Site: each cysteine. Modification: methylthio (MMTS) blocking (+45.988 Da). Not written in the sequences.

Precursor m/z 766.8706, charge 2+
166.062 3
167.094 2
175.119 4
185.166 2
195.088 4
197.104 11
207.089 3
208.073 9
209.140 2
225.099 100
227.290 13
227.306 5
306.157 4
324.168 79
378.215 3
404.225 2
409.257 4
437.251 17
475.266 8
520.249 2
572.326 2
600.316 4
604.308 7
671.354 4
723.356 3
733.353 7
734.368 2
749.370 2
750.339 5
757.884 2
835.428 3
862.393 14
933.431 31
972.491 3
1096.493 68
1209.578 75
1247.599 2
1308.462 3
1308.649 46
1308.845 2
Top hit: SHVIYAEEEAAGTR (almost certain, 99%)
Modified residues: none
Molecular formula: C65H101N19O24
Theoretical neutral mass: 1531.7267 Da
Cleavages seen: 11 of 13
Precursor neutral mass: 1531.727 Da
Order taken from the database: A11-T13
Assigned peaks: 175.119 [y1] | 197.104 [a2] | 207.089 [b2-H2O] | 225.099 [b2] | 306.157 [b3-H2O] | 324.168 [b3] | 404.225 [y4] | 409.257 [a4] | 437.251 [b4] | 475.266 [y5] | 600.316 [b5] | 604.308 [y6] | 671.354 [b6] | 723.356 [y13^2+] | 733.353 [y7] | 862.393 [y8] | 933.431 [y9] | 1096.493 [y10] | 1209.578 [y11] | 1308.649 [y12]

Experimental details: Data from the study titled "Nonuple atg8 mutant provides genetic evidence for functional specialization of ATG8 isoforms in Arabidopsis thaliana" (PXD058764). The sample material stems from Arabidopsis thaliana. Recorded for this sample: strain: Col-0; material: seedlings, 7-day-old; extract: streptavidin pull-down of biotinylated proteins, on-bead trypsin digest. The digesting enzyme was trypsin. Tandem mass spectra were obtained on Orbitrap Exploris 480 by means of HCD fragmentation.